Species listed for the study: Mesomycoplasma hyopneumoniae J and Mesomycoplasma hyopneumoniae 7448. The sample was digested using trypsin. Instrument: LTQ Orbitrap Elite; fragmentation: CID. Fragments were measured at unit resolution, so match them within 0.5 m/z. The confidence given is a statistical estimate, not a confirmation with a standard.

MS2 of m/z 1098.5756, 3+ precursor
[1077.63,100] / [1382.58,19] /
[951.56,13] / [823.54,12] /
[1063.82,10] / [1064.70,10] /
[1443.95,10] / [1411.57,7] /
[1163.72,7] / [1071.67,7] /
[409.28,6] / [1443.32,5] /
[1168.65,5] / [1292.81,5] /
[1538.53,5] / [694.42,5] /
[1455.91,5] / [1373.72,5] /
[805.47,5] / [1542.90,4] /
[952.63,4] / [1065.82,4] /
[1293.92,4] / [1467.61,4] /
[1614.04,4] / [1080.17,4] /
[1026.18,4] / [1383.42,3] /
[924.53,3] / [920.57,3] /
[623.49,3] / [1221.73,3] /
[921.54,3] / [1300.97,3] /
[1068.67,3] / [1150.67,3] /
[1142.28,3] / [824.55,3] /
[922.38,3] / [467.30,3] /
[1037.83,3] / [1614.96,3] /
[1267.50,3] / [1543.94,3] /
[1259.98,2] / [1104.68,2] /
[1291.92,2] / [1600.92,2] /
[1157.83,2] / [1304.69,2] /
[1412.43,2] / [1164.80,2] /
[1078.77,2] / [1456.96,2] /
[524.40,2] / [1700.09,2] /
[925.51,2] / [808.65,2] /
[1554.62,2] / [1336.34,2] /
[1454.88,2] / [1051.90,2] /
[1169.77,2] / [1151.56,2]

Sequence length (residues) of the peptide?
31 residues long.

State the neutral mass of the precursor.
Mass (neutral) 3292.705 Da, computed as (m/z − 1.00728) × 3.

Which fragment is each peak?
409.28 (y3 +YAR), 524.40 (y4 +D), 623.49 (y5 +V), 694.42 (y6 +A), 823.54 (y7 +E), 951.56 (y8 +K), 1064.70 (y9 +I), 1163.72 (y10 +V), 1292.81 (y11 +E), 1455.91 (y12 +Y), 1542.90 (y13 +S), 1614.04 (y14 +A), 1063.82 (y19^2+), 1382.58 (y25^2+), 1467.61 (y27^2+ +GI), 1538.53 (y29^2+ +AA), 1168.65 (b12), 1454.88 (b15 +GND), 1300.97 (b25^2+), 1443.32 (b28^2+ +AVD), 805.47 (y7-H2O), 1150.67 (b12-H2O), 824.55 (y7 isotope), 952.63 (y8 isotope), 1065.82 (y9 isotope), 1151.56 (b12-H2O isotope), 1164.80 (y10 isotope), 1169.77 (b12 isotope), 1293.92 (y11 isotope), 1456.96 (y12 isotope), 1543.94 (y13 isotope), 1614.96 (y14 isotope)

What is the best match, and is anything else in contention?
AM[Oxidation]AAGIPGIRVDGNDLLASYEVIKEAVDYAR
Reliability: 0.99